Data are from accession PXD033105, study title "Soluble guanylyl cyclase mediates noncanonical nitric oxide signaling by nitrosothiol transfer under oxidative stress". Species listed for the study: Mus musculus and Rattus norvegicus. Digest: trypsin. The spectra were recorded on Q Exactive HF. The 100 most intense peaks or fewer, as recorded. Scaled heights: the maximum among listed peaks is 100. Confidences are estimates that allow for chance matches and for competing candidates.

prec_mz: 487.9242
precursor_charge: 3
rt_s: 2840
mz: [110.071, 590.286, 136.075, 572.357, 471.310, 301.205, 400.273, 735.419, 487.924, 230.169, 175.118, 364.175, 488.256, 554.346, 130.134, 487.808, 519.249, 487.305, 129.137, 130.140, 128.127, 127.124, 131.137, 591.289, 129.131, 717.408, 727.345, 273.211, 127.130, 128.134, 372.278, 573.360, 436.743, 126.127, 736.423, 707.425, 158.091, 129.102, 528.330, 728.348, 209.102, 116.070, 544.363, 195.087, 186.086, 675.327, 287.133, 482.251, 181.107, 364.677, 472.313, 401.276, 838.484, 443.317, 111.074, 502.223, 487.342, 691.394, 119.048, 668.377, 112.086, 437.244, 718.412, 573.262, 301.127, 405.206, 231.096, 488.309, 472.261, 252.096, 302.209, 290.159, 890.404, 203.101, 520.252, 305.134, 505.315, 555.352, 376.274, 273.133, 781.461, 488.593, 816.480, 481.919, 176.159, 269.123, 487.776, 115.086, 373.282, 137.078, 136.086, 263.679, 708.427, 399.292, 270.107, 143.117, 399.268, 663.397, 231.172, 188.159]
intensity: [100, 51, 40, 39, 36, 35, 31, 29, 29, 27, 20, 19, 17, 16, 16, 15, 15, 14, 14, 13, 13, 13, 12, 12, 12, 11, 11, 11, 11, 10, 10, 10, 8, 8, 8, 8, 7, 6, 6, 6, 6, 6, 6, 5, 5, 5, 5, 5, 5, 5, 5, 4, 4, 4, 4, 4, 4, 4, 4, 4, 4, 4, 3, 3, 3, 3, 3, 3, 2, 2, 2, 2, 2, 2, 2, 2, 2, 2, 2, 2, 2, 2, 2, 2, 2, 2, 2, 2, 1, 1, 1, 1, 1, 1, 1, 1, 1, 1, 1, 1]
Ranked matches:
1. (tmt)-AVATYHANTER - 99%
PTMs: a TMT 6/10/11-plex tag on the N-terminus | Formula: C60[13C]4H101N18[15N]O20 | Matched intensity: 88% | Bond coverage: 9 of 10 | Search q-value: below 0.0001 | Neutral mass: 1460.751 Da | Order not fixed by the main ion series: T9-E10
Annotated peaks: imm(H) = 110.071 | imm(H) M+1 = 111.074 | imm(R-17) = 112.086 | tag reporter = 126.127 | tag reporter = 127.124 | tag reporter = 127.130 | tag reporter = 128.127 | tag reporter = 128.134 | tag reporter = 129.131 | tag reporter = 129.137 | tag reporter = 130.134 | tag reporter = 130.140 | tag reporter = 131.137 | imm(Y) = 136.075 | imm(Y) M+1 = 137.078 | y(1)-17 = 158.091 | y(1) = 175.118 | int. HA-28 = 181.107 | int. AN = 186.086 | int. TE-28 = 203.101 | int. HA = 209.102 | tag ion = 230.169 | int. TE = 231.096 | tag ion M+1 = 231.172 | int. YH-28 = 273.133 | a(1) = 273.211 | y(2)-17 = 287.133 | int. YH = 301.127 | b(1) = 301.205 | b(1) M+1 = 302.209 | y(6)^2+ = 364.175 | y(6)^2+ M+1 = 364.677 | a(2) = 372.278 | a(2) M+1 = 373.282 | b(2) = 400.273 | b(2) M+1 = 401.276 | y(3) = 405.206 | b(6)^2+ = 436.743 | b(6)^2+ M+1 = 437.244 | a(3) = 443.317 | b(3) = 471.310 | b(7)^2+ = 472.261 | b(3) M+1 = 472.313 | prec-18^3+ = 481.919 | prec-17^3+ = 482.251 | prec^3+ = 487.924 | prec^3+ M+1 = 488.256 | prec^3+ M+2 = 488.593 | y(4)-17 = 502.223 | y(4) = 519.249 | y(4) M+1 = 520.252 | a(4) = 544.363 | b(4)-18 = 554.346 | b(4)-18 M+1 = 555.352 | b(4) = 572.357 | y(5)-17 = 573.262 | b(4) M+1 = 573.360 | y(5) = 590.286 | y(5) M+1 = 591.289 | a(5) = 707.425 | a(5) M+1 = 708.427 | b(5)-18 = 717.408 | b(5)-18 M+1 = 718.412 | y(6) = 727.345 | y(6) M+1 = 728.348 | b(5) = 735.419 | b(5) M+1 = 736.423 | y(7) = 890.404